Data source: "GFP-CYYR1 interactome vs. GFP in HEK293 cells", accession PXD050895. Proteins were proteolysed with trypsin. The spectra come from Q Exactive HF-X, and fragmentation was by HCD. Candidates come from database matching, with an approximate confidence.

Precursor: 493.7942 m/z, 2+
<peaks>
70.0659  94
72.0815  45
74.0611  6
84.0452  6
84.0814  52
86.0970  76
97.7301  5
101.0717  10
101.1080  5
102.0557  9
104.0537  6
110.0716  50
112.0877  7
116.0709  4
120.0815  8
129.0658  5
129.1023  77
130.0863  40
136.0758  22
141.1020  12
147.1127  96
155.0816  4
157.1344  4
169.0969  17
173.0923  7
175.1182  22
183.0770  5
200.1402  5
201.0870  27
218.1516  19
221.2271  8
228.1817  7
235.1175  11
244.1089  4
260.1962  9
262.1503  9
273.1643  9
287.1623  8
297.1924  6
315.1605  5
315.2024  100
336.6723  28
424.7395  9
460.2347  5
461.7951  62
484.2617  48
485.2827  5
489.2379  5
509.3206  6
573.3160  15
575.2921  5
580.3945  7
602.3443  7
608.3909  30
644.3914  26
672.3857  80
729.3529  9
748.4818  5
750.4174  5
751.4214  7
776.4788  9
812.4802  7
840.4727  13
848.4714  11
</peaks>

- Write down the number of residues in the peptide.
  9 residues in total.

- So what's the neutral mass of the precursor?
  From (m/z − 1.00728) × 2 we get 985.574 Da.

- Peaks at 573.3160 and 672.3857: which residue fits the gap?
  The two peaks differ by 99.0697; this matches valine (V), residue mass 99.0684.

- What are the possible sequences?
    RVM(+15.99)GLVPAK | 99%

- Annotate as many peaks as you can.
  70.07 P immonium; 72.08 V immonium; 84.08 K-NH3 immonium; 86.10 L/I immonium; 101.11 K immonium; 104.05 M immonium; 112.09 R-NH3 immonium; 129.10 y1-H2O; 130.09 y1-NH3; 141.10 int(PA-CO); 147.11 y1; 169.10 int(PA); 200.14 y2-H2O; 218.15 y2; 228.18 a2; 287.16 b5 2+; 297.19 y3-H2O; 315.20 y3; 460.23 b4; 461.80 precursor-CH4SO 2+; 485.28 precursor-NH3 2+; 509.32 b5-CH4SO; 573.32 b5; 608.39 b6-CH4SO; 644.39 a6; 672.39 b6; 751.42 b7-H2O; 776.48 b8-CH4SO; 812.48 a8; 840.47 b8

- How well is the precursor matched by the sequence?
  The calculated m/z equals 493.7944; accordingly, the error equals -0.4 ppm.

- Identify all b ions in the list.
  b4, b5, b6 and b8.